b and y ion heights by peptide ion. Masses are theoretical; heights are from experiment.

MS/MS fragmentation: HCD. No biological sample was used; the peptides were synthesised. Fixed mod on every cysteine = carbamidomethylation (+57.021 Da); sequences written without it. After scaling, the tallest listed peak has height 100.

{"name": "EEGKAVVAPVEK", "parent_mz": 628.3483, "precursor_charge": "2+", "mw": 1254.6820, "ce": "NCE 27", "Mz": [147.1128, 259.0925, 276.1554, 441.2400, 444.2089, 470.7949, 472.2766, 499.3057, 515.2460, 543.3137, 563.8270, 614.3144, 642.3821, 713.3828, 741.4505, 784.4199, 812.4876, 980.5411, 997.6041, 1109.5837], "RelativeIntensity": [22, 9, 22, 5, 7, 10, 51, 58, 20, 46, 18, 20, 54, 14, 54, 26, 100, 13, 25, 17], "assignment": ["y1", "b2", "y2", "b9++", "b4", "y9++", "y4", "y10++", "b5", "y5", "y11++", "b6", "y6", "b7", "y7", "b8", "y8", "b10", "y10", "b11"]}

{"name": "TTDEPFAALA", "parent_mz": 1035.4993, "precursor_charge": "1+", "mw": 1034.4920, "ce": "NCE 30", "Mz": [203.1026, 318.1296, 447.1722, 544.2249, 589.3344, 691.2933, 762.3304, 833.3676, 946.4517], "RelativeIntensity": [20, 22, 67, 26, 100, 22, 50, 53, 23], "assignment": ["b2", "b3", "b4", "b5", "y6", "b6", "b7", "b8", "b9"]}

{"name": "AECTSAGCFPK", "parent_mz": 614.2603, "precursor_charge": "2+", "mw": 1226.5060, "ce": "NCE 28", "Mz": [147.1128, 201.0870, 244.1656, 361.1176, 391.2340, 462.1653, 514.2204, 549.1973, 551.2646, 578.7417, 608.2861, 620.2344, 679.3232, 766.3552, 867.4029, 1027.4336], "RelativeIntensity": [4, 45, 38, 29, 14, 3, 54, 2, 7, 3, 55, 2, 51, 100, 87, 69], "assignment": ["y1", "b2", "y2", "b3", "y3", "b4", "y9++", "b5", "y4", "y10++", "y5", "b6", "y6", "y7", "y8", "y9"]}

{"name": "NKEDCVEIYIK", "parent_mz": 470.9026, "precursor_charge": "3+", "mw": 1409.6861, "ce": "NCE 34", "Mz": [147.1128, 244.1110, 260.1969, 324.1263, 372.1878, 423.2602, 487.2147, 536.3442, 647.2454, 665.3868, 746.3138, 764.4553, 875.3564], "RelativeIntensity": [74, 9, 77, 4, 16, 76, 37, 60, 64, 100, 12, 16, 10], "assignment": ["y1", "b4++", "y2", "b5++", "b3", "y3", "b4", "y4", "b5", "y5", "b6", "y6", "b7"]}

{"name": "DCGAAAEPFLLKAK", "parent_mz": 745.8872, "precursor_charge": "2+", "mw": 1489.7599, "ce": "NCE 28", "Mz": [147.1128, 218.1499, 276.0649, 333.0863, 346.2449, 404.1234, 459.3289, 475.1606, 544.3292, 546.1977, 572.4130, 579.8477, 608.3585, 675.2403, 688.3738, 719.4814, 816.5342, 945.5768, 1016.6139, 1087.6510, 1145.5295, 1158.6881, 1215.7096, 1344.6616], "RelativeIntensity": [6, 16, 35, 65, 24, 57, 15, 40, 5, 28, 7, 7, 21, 28, 26, 3, 100, 48, 85, 85, 6, 21, 56, 5], "assignment": ["y1", "y2", "b2", "b3", "y3", "b4", "y4", "b5", "y10++", "b6", "y5", "y11++", "y12++", "b7", "y13++", "y6", "y7", "y8", "y9", "y10", "b11", "y11", "y12", "b13"]}

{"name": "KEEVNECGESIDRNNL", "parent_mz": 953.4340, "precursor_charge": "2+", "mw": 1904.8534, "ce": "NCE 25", "Mz": [258.1448, 387.1874, 486.2558, 516.2889, 600.2988, 631.3158, 729.3414, 773.8438, 824.8652, 830.8652, 831.4319, 887.8867, 889.3720, 960.4745, 1017.4960, 1075.4360, 1177.5266, 1306.5692, 1390.5791, 1420.6122], "RelativeIntensity": [14, 29, 52, 92, 11, 33, 44, 30, 17, 44, 48, 100, 59, 14, 52, 38, 41, 20, 20, 18], "assignment": ["b2", "b3", "b4", "y4", "b5", "y5", "b6", "b13++", "y14++", "b14++", "y7", "b15++", "b7", "y8", "y9", "b9", "y10", "y11", "b12", "y12"]}

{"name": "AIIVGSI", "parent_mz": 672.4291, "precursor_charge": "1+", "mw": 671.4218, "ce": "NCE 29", "Mz": [185.1284, 219.1339, 276.1554, 298.2125, 375.2238, 397.2809, 454.3024, 488.3079, 541.3344], "RelativeIntensity": [28, 9, 10, 100, 39, 43, 19, 21, 17], "assignment": ["b2", "y2", "y3", "b3", "y4", "b4", "b5", "y5", "b6"]}

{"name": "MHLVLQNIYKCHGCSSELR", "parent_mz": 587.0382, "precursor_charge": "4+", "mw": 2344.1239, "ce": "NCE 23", "Mz": [269.1067, 288.2030, 382.1907, 622.2979, 655.3207, 686.6500, 693.0154, 698.8085, 738.7017, 836.4447], "RelativeIntensity": [50, 17, 17, 8, 25, 8, 100, 42, 17, 8], "assignment": ["b2", "y2", "b3", "y15+++", "y16+++", "b17+++", "y17+++", "y11++", "y18+++", "b7"]}

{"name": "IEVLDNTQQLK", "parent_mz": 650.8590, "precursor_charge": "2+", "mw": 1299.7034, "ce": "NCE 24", "Mz": [147.1128, 243.1339, 260.1969, 342.2024, 388.2554, 455.2864, 480.2614, 516.3140, 529.7957, 570.3134, 594.3170, 617.3617, 731.4046, 846.4316, 959.5156, 1058.5841, 1154.6052, 1187.6266], "RelativeIntensity": [7, 100, 6, 45, 5, 6, 4, 4, 22, 4, 4, 6, 12, 42, 40, 41, 1, 5], "assignment": ["y1", "b2", "y2", "b3", "y3", "b4", "y8++", "y4", "y9++", "b5", "y10++", "y5", "y6", "y7", "y8", "y9", "b10", "y10"]}

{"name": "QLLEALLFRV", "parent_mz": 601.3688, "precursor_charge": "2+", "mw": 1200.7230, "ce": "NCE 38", "Mz": [242.1499, 274.1874, 355.2340, 421.2558, 484.2766, 534.3398, 542.8293, 647.4239, 718.4610, 847.5036, 960.5877, 1073.6718], "RelativeIntensity": [20, 10, 10, 24, 1, 39, 10, 36, 77, 81, 100, 12], "assignment": ["b2", "y2", "b3", "y3", "b4", "y4", "b9++", "y5", "y6", "y7", "y8", "y9"]}

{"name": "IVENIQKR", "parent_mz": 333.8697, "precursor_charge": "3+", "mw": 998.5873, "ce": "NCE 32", "Mz": [175.1190, 213.1598, 272.6819, 303.2139, 329.7034, 394.2247, 431.2725, 443.7589, 544.3566, 658.3995, 787.4421], "RelativeIntensity": [66, 5, 4, 31, 9, 11, 64, 6, 45, 100, 60], "assignment": ["y1", "b2", "y4++", "y2", "y5++", "y6++", "y3", "y7++", "y4", "y5", "y6"]}

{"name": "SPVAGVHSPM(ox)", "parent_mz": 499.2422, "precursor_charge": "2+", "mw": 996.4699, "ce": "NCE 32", "Mz": [166.0532, 185.0921, 263.1060, 284.1605, 324.6768, 350.1380, 355.1976, 357.6656, 407.1998, 412.2191, 455.7262, 487.1969, 511.2875, 586.2654, 643.2868, 648.3464, 714.3239, 735.3784, 813.3923, 832.4312, 910.4451], "RelativeIntensity": [20, 81, 90, 35, 4, 30, 18, 2, 4, 3, 35, 24, 7, 4, 46, 12, 100, 6, 44, 2, 2], "assignment": ["y1", "b2", "y2", "b3", "b7++", "y3", "b4", "y7++", "y8++", "b5", "y9++", "y4", "b6", "y5", "y6", "b7", "y7", "b8", "y8", "b9", "y9"]}

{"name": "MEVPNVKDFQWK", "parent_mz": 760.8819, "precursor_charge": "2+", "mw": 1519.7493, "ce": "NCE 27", "Mz": [147.1128, 261.0904, 333.1921, 360.1588, 461.2507, 532.7798, 571.2545, 581.3062, 608.3191, 630.8404, 670.3229, 695.3617, 723.3461, 851.4410, 913.4448, 950.5094, 1064.5524, 1161.6051, 1188.5718, 1260.6736], "RelativeIntensity": [7, 69, 10, 15, 1, 3, 2, 100, 8, 33, 3, 3, 7, 8, 3, 3, 4, 40, 3, 2], "assignment": ["y1", "b2", "y2", "b3", "y3", "y8++", "b5", "y9++", "y4", "y10++", "b6", "y11++", "y5", "y6", "b8", "y7", "y8", "y9", "b10", "y10"]}

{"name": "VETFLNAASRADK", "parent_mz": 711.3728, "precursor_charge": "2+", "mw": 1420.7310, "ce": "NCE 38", "Mz": [147.1128, 229.1183, 262.1397, 330.1660, 333.1768, 359.6957, 416.7172, 473.2592, 477.2344, 489.2780, 546.7935, 576.3100, 597.3173, 647.3471, 718.3842, 832.4272, 945.5112, 1089.5687, 1092.5796, 1193.6273, 1275.6328, 1322.6699], "RelativeIntensity": [10, 100, 6, 47, 5, 1, 4, 8, 3, 5, 4, 16, 6, 34, 43, 100, 63, 2, 26, 28, 3, 5], "assignment": ["y1", "b2", "y2", "b3", "y3", "y7++", "y8++", "y9++", "b4", "y4", "y10++", "y5", "y11++", "y6", "y7", "y8", "y9", "b10", "y10", "y11", "b12", "y12"]}